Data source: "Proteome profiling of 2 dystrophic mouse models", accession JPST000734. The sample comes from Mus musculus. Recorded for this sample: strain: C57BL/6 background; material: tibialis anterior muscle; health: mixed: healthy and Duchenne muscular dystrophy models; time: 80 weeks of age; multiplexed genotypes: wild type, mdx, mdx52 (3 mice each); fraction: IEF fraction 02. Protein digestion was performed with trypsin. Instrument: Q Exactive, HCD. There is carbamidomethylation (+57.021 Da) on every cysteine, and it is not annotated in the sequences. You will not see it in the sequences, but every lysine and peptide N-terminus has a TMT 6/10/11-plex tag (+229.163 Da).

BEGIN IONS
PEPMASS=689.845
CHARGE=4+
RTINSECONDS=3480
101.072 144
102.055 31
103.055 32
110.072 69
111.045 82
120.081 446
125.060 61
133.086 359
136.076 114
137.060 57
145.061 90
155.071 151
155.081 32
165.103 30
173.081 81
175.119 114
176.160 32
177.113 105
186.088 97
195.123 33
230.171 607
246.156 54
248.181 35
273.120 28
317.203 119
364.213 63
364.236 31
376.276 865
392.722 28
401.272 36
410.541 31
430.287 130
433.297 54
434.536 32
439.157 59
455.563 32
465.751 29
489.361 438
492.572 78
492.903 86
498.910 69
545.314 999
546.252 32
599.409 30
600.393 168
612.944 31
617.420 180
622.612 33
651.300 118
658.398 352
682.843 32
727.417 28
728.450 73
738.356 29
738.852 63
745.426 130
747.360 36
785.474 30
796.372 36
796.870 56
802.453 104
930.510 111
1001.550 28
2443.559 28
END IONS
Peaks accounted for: y1 at 376.276, y2 at 489.361, y3 at 617.420, y9^2 at 682.843, y10^2 at 747.360, b1 at 317.203, b2 at 430.287, b3 at 545.314, b4 at 658.398, b5 at 745.426, b6 at 802.453, b7 at 930.510, b8 at 1001.550, y3-H2O at 599.409, y3-NH3 at 600.393, y4-NH3 at 728.450, y10-H2O^2 at 738.356, y10-NH3^2 at 738.852, b5-H2O at 727.417, internal-SG at 145.061, internal-GQ at 186.088, internal-SGQ at 273.120, Q immonium at 101.072, E immonium at 102.055, F immonium at 120.081, Y immonium at 136.076, intact tag at 230.171
Possible sequences:
- SLDLSGQAFDEAYAEFQQLK with a calcium ion in place of two protons (+37.947 Da); the site is not settled	90%
Source protein: Myomesin 2 (Myom2, Q14BI5)
Position in protein: 1315-1334
Observed mass: 2755.351 Da